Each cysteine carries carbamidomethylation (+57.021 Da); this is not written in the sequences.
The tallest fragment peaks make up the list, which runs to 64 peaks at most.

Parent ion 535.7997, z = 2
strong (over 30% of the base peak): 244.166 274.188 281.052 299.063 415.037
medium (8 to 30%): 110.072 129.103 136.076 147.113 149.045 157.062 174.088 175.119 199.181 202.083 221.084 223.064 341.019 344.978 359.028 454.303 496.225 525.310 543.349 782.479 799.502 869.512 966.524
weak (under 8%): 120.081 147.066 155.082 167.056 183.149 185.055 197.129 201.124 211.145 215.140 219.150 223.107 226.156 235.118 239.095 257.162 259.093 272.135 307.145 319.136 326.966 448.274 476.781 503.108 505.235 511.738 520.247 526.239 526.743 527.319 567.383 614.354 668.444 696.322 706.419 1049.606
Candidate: NSSNTLPIPK
Certainty: 99%
Other possibilities: none close
Elemental formula: C46H79N13O16 | Calculated mass: 1069.5768 Da | Matched intensity: 21% | Protein match: Collagen alpha-1(XVII) chain (COL17A1, A6QPB3) | Protein positions: 179-188 | Taxon: Bos taurus
Peaks accounted for:
  129.103 y1-H2O
  147.113 y1
  174.088 a2
  185.055 b2-NH3
  202.083 b2
  226.156 y2-H2O
  244.166 y2
  454.303 y4
  567.383 y5
  782.479 y7
  869.512 y8

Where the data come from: The sample was obtained from Bos taurus. enzyme=trypsin. Instrument: Q Exactive HF, HCD.